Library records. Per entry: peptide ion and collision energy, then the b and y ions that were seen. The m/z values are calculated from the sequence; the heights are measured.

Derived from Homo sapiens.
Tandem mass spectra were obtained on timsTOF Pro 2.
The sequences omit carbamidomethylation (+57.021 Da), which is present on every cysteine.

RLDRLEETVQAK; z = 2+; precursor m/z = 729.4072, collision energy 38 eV
385.219	100	b3
541.320	44	b4
546.325	80	y5
654.405	63	b5
675.367	44	y6
783.447	75	b6
804.410	53	y7
912.490	29	b7
917.494	48	y8
1073.595	17	y9
1188.622	43	y10
1240.664	23	b10
1301.706	33	y11

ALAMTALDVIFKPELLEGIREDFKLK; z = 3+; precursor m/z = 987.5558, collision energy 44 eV
256.166	17	b3
387.206	67	b4
388.292	67	y3
488.254	40	b5
535.360	59	y4
553.322	51	y9^2+
559.291	62	b6
672.375	44	b7
674.385	33	y11^2+
787.402	20	b8
843.975	90	y14^2+
886.470	49	b9
908.022	83	y15^2+
935.531	57	y7
981.557	78	y16^2+
999.554	48	b10
1013.568	75	b19^2+
1038.099	95	y17^2+
1087.633	44	y18^2+
1145.146	38	y19^2+
1146.623	63	b11
1201.688	35	y20^2+
1213.654	60	b22^2+
1237.207	64	y21^2+
1274.718	46	b12
1287.188	14	b23^2+
1287.731	100	y22^2+
1686.943	36	y14

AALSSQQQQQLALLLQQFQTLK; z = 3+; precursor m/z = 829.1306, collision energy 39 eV
256.166	35	b3
260.197	44	y2
343.198	47	b4
361.245	51	y3
446.748	54	y7^2+
489.303	30	y4
503.290	78	y8^2+
558.288	9	b6
559.832	58	y9^2+
636.372	43	y5
686.347	73	b7
764.430	76	y6
814.405	43	b8
892.489	70	y7
900.523	28	y15^2+
942.464	38	b9
964.552	52	y16^2+
1005.573	100	y8
1070.522	25	b10
1115.613	43	y19^2+
1118.657	56	y9
1183.607	33	b11
1231.741	4	y10
1254.644	21	b12
1302.778	47	y11
1367.728	31	b13
1415.862	36	y12
1480.812	11	b14

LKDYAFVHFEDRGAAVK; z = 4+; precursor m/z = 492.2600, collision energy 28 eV
357.213	61	b3
419.229	56	b7^2+
445.277	32	y5
496.762	70	y9^2+
520.277	16	b4
565.291	100	y10^2+
601.378	18	y6
614.825	42	y11^2+
688.359	44	y12^2+
716.405	9	y7
723.878	32	y13^2+
738.382	27	b6
805.410	55	y14^2+
825.407	30	b14^2+
837.451	11	b7
845.448	35	y8
862.923	61	y15^2+
992.516	29	y9
1129.575	55	y10

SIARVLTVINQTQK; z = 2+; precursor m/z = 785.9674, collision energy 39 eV
275.171	60	y2
376.219	54	y3
428.262	22	b4
504.278	46	y4
527.330	14	b5
618.321	52	y5
640.414	36	b6
731.405	26	y6
741.462	38	b7
830.473	20	y7
840.530	100	b8
931.521	20	y8
953.614	59	b9
1044.605	11	y9
1067.657	9	b10
1143.673	15	y10
1195.716	33	b11
1296.763	11	b12
1299.774	16	y11
1370.811	13	y12
1424.822	13	b13

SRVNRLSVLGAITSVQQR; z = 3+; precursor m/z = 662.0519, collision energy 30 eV
307.180	83	b5^2+
530.305	81	y4
617.337	100	y5
718.384	47	y6
777.460	19	b15^2+
1072.611	51	y10
1082.643	8	b10
1153.680	34	b11

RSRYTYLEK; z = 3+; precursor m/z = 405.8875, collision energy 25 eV
276.155	37	y2
327.179	54	y5^2+
332.680	39	b5^2+
389.239	28	y3
400.242	8	b3
414.212	84	b6^2+
470.754	100	b7^2+
530.277	34	y8^2+
535.275	99	b8^2+
552.303	16	y4
563.305	16	b4
653.350	30	y5
664.353	28	b5
816.414	19	y6
827.416	15	b6

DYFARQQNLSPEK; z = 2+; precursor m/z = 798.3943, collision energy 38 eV
373.208	83	y3
460.240	100	y4
653.304	74	b5
1136.548	50	b9
1170.623	27	y10
1223.580	51	b10
1449.676	49	b12

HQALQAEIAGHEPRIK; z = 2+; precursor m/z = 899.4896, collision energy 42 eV
266.125	72	b2
450.246	100	b4
513.351	93	y4
578.305	25	b5
649.342	69	b6
778.384	68	b7
779.452	59	y6
836.474	54	y7
907.511	66	y8
962.505	35	b9
1020.595	53	y9
1149.637	43	y10
1156.586	42	b11
1220.675	53	y11
1285.628	79	b12
1348.733	8	y12

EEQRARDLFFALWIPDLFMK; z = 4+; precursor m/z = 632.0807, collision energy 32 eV
278.153	45	y2
327.170	32	y5^2+
425.222	4	y3
443.212	15	b7^2+
499.754	53	b8^2+
646.823	46	b10^2+
682.341	58	b11^2+
738.883	100	b12^2+
750.385	62	y6
831.923	45	b13^2+
863.470	41	y7
888.465	38	b14^2+
1049.549	33	y8

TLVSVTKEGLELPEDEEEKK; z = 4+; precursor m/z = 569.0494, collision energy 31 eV
215.139	56	b2
331.671	39	y5^2+
401.239	56	b4
458.261	62	b9^2+
502.233	87	y8^2+
623.296	100	y10^2+
777.362	72	y6
806.427	53	b15^2+
836.917	52	y14^2+
906.405	75	y7
915.515	38	b9
980.492	6	y17^2+
1003.458	5	y8
1116.542	44	y9
1157.641	51	b11
1415.690	11	y12

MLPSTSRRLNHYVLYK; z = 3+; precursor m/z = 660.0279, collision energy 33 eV
245.132	65	b2
310.176	56	y2
423.260	46	y3
522.329	24	y4
525.293	44	y8^2+
728.878	67	b12^2+
773.397	59	b7
778.412	59	b13^2+
834.954	100	b14^2+
867.476	33	y14^2+
916.485	37	b15^2+
929.499	33	b8

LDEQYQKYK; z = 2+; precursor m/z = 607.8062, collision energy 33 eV
310.176	67	y2
358.161	50	b3
438.271	73	y3
486.219	28	b4
566.330	100	y4
649.283	63	b5
729.393	49	y5
777.341	40	b6
857.452	71	y6
986.494	27	y7
1068.500	44	b8
1101.521	72	y8